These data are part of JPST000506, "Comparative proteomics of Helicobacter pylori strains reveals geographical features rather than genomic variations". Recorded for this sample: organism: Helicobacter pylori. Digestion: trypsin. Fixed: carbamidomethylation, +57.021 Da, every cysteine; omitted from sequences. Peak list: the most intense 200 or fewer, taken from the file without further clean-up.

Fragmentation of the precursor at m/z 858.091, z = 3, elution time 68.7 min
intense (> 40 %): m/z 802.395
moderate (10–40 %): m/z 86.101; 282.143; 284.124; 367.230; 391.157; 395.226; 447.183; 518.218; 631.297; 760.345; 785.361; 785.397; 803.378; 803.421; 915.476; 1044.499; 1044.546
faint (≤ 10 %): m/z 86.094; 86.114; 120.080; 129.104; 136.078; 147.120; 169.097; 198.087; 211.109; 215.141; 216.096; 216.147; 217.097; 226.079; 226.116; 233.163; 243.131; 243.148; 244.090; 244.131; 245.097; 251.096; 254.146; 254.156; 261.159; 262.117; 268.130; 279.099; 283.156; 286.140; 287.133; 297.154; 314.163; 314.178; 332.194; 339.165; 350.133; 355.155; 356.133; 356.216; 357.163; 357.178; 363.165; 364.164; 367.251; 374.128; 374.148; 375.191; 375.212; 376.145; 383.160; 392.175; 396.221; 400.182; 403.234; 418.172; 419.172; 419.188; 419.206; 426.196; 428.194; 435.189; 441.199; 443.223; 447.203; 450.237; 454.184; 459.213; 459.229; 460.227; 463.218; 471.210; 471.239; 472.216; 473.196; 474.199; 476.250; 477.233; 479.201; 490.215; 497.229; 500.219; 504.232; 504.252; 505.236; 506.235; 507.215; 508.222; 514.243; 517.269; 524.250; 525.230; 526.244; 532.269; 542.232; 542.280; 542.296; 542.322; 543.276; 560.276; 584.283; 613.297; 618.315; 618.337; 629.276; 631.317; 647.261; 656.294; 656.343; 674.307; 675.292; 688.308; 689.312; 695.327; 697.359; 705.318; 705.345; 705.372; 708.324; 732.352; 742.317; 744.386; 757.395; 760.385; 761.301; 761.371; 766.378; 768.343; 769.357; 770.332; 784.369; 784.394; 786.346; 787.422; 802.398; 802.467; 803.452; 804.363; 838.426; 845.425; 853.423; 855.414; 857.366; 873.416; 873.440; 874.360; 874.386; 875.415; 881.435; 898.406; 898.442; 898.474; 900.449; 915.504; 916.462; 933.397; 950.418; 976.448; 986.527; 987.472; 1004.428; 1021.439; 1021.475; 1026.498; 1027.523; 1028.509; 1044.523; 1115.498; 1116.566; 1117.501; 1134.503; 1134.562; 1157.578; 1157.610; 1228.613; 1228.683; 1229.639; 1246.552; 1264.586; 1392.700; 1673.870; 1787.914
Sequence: LN(-nh3)AIFNEIPADYAIELPSTNAANK (confidence 0.75)
Peak identities: y2 261.159, y3 332.194, y4 403.234, y5 517.269, y6 618.315, y7 705.345, y8 802.398, y9 915.476, y10 1044.523, y11 1157.610, y17 1787.914, b2 211.109, b3 282.143, b4 395.226, b5 542.296, b6 656.343, b7 785.397, b8 898.474, y2-NH3 244.131, y8-H2O 784.394, y8-NH3 785.361, y10-H2O 1026.498, b7-NH3 768.343, b8-NH3 881.435, a3 254.146, a4 367.230, int. PST-H2O 268.130, int. PAD 284.124, int. PST 286.140, int. TNA 287.133, int. NEI-H2O 339.165, int. ADY 350.133, int. IEL 356.216, int. NEI 357.178, int. FNE 391.157, int. PSTN 400.182, int. PADY 447.183, int. DYAI 463.218, int. YAIE 477.233, imm L/I 86.094, imm F 120.080, imm Y 136.078